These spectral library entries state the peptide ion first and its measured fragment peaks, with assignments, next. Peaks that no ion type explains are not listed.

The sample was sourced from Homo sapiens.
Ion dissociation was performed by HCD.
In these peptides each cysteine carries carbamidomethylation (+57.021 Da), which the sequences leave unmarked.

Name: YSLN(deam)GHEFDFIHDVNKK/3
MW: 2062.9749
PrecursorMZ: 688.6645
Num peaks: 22
110.072 227 imm H
120.081 289 imm F
129.103 291 y1-H2O
136.076 999 imm Y
147.113 239 y1
223.108 329 a2
233.092 129 b2-H2O
251.102 347 b2
370.706 257 y6++
488.319 201 y4
500.785 122 y8++
567.607 128 y14+++
605.298 200 y15+++
740.406 371 y6
793.397 298 y13++
841.893 127 y14-H2O++
842.395 195 y14-NH3++
850.903 595 y14++
907.457 328 y15++
950.957 187 y16++
951.466 246 y16++ M+1
1211.517 159 b10
Estimated probability: 0.99

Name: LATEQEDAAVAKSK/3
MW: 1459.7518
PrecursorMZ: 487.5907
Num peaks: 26
102.055 235 imm E
129.102 999 y1-H2O
147.113 148 y1
157.133 712 a2
185.128 554 b2
200.139 151 AK internal
203.102 304 TE-CO internal
213.086 103 TE-H2O internal
231.097 210 TE internal
234.145 323 y2
240.097 122 EQ-H2O internal
258.107 206 EQ internal
362.239 240 y3
433.277 666 y4
514.770 237 y10-H2O++
515.264 301 y10-NH3++
523.776 145 y10++
532.343 474 y5
579.297 126 y11-H2O++
603.383 416 y6
638.821 260 y12++
674.414 258 y7
789.446 342 y8
918.483 306 y9
1029.523 140 y10-NH3
1046.547 279 y10
Estimated probability: 0.99

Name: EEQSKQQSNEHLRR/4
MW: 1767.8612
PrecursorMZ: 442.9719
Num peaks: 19
101.071 194 imm Q
102.055 251 a1
175.118 190 y1
216.133 177 SK internal
231.097 192 a2
241.081 302 b2-H2O
291.184 164 y4++
369.140 110 b3-H2O
412.728 206 y6++
432.569 214 y10+++
456.243 710 y7++
461.579 374 y11+++
511.759 310 y8-NH3++
520.272 646 y8++
575.298 91 y9-H2O++
575.788 439 y9-NH3++
584.302 999 y9++
648.350 164 y10++
691.866 164 y11++
Estimated probability: 0.99

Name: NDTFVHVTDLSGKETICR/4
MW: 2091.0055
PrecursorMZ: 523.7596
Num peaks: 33
110.072 999 imm H
120.081 679 imm F
173.128 143 VT-CO internal
175.119 359 y1
186.124 243 GK internal
201.123 190 VT internal
202.083 120 a2
209.140 408 VH-CO internal
217.082 139 DT internal
221.129 234 TF-CO internal
230.077 106 b2
237.135 653 VH internal
249.123 126 TF internal
318.122 141 y2-NH3
335.149 232 y2
336.201 97 VHV internal
384.202 99 FVH internal
403.715 117 y6++
432.226 123 y7++
448.233 270 y3
453.210 163 HVTD internal
475.740 332 y8++
505.925 243 y13+++
532.281 232 y9++
549.281 642 y4
640.319 253 y11++
660.312 174 y5-H2O
678.324 916 y5
689.851 261 y12++
758.379 127 y13++
863.441 339 y7
950.471 332 y8
1279.627 168 y11
Estimated probability: 0.99